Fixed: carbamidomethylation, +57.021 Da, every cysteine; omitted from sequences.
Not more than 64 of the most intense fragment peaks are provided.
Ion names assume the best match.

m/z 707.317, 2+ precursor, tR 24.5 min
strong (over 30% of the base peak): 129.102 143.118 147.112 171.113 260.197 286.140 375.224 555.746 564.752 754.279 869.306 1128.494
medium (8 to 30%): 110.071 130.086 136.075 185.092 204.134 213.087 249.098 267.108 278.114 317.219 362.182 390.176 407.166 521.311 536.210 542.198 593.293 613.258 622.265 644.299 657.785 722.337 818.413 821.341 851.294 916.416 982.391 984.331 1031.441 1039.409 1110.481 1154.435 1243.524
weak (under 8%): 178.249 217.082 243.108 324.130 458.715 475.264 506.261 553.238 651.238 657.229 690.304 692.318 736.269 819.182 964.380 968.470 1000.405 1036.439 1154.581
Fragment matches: H immonium (110.071); y1-H2O (129.102); y1-NH3 (130.086); a2 (143.118); y1 (147.112); b2 (171.113); int. DP-CO (185.092); int. DP (213.087); int. HE-H2O (249.098); y2 (260.197); int. HE (267.108); b3 (286.140); int. GHE (324.130); y3 (375.224); int. PDGH (407.166); y7(2+) (458.715); int. PDGHE (536.210); int. GHEW(diox) (542.198); y9-H2O(2+) (555.746); y9(2+) (564.752); y4 (593.293); y10-H2O(2+) (613.258); y10(2+) (622.265); y11(2+) (657.785); y5 (722.337); int. PDGHEW(diox) (754.279); b8 (821.341); y7 (916.416); y8 (1031.441); b9 (1039.409); y9-H2O (1110.481); y9 (1128.494); b10 (1154.435); y10 (1243.524)
Rank 1: VADPDGHEW(diox)DLK (confidence 90%)
Matched intensity: 74% | Backbone bonds with an ion: 10 of 11 | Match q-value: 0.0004 | Neutral mass: 1412.619 Da

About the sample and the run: This one is from Prevotella intermedia ATCC 25611 = DSM 20706. Proteins were cut into peptides with trypsin. The data come from Orbitrap Fusion Lumos.